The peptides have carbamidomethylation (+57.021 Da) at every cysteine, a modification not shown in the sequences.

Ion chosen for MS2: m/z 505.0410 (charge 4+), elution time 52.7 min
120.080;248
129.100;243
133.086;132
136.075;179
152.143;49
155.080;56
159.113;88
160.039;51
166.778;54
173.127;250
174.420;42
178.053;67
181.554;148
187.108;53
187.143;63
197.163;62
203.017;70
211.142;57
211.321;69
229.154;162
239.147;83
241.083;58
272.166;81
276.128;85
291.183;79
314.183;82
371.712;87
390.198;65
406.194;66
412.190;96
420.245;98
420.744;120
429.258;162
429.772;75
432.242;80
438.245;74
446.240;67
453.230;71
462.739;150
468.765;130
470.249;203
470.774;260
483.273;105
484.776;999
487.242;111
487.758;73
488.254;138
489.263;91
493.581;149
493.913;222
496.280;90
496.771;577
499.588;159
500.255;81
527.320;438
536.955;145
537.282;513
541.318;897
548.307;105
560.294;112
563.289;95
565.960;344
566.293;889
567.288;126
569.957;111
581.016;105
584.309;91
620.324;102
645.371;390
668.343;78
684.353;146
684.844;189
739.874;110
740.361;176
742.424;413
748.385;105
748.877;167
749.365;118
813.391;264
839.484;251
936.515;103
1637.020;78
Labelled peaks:
- 645.371: y5
- 742.424: y6
- 371.712: y6 2+
- 839.484: y7
- 420.245: y7 2+
- 936.515: y8
- 468.765: y8 2+
- 420.744: b7 2+
- 484.776: b8 2+
- 541.318: b9 2+
- 136.075: immonium Y
Candidate: RRPYLPGQLPPPPLYRP
Estimated probability: 90%
Mods: none; Monoisotopic mass: 2016.1421 Da; Precursor mass error: -3.6 ppm; Cleavages seen: 6 of 16; Neutral mass: 2016.135 Da

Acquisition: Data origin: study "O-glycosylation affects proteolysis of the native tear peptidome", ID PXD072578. Organism of origin: Homo sapiens. Sample details: material: tear fluid; extract: endogenous peptides (10 kDa filtrate). These are peptides measured without any protease digest. Mass spectrometer: Orbitrap Eclipse. Fragmentation method: HCD.